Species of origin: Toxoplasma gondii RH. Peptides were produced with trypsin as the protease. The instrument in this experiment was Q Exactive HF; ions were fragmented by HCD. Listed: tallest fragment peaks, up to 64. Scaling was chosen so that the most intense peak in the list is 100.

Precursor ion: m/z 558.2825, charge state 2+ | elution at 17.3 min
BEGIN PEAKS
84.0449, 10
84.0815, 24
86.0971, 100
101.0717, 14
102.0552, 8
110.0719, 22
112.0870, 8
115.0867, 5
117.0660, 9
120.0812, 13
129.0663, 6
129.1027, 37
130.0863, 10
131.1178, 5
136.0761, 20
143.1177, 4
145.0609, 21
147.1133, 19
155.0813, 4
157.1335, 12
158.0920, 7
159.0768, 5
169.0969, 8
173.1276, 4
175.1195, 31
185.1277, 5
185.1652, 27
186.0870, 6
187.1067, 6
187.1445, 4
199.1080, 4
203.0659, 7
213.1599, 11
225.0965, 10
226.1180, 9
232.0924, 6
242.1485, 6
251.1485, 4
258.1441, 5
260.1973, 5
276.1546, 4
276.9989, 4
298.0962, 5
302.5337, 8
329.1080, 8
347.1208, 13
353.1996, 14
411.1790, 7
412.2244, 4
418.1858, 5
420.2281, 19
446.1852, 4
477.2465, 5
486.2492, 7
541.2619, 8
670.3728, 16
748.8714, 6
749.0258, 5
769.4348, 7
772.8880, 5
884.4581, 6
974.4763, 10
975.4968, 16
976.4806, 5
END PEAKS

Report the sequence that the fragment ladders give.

The precursor, m/z 558.2825 with charge state 2+, has neutral mass 1114.550 Da.

y-ion series, C-terminus onward, starting at 19.018 (water plus a proton):
y1 147.1133: +128.0955 = K
y2 260.1973: +113.0840 = L/I
y3 420.2281: +160.0308 = C(+57.02)
y5 670.3728: +250.1447 = a gap (could be H + L/I, in either order)
y6 769.4348: +99.0620 = V
y7 884.4581: +115.0233 = D
Gap from the last y ion to MH+: 231.10 = an open gap

Reading the b ions from the N-terminus, with a proton (1.007) as the start:
b2 145.0609: +144.0536 = a gap (could be G + S, in either order)
b3 232.0924: +87.0315 = S
b4 347.1208: +115.0284 = D
b5 446.1852: +99.0644 = V

Reading, N- to C-terminus: {144.0536}SDV{250.1447}C[+57.0215]LK (unresolved stretches are given as masses). L stands for leucine or isoleucine, which have the same mass.

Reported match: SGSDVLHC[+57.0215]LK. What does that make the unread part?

Gap 144.0536 -> SG (144.053)
Gap 250.1447 -> LH (250.143)
Its calculated mass is 1114.544 Da, and the precursor gives 1114.550.

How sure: 99%
Marked peaks: y1 = 147.1133 | y2 = 260.1973 | y3 = 420.2281 | y5 = 670.3728 | y6 = 769.4348 | y7 = 884.4581 | y8 2+ = 486.2492 | b2 = 145.0609 | b3 = 232.0924 | b4 = 347.1208 | b5 = 446.1852 | y1-H2O = 129.1027 | y1-NH3 = 130.0863 | y8-H2O 2+ = 477.2465 | b4-H2O = 329.1080 | b6-H2O = 541.2619 | a2 = 117.0660 | internal LHC[+57.0215] = 411.1790 | Imm-K-NH3 = 84.0815 | Imm-L/I = 86.0971 | Imm-H = 110.0719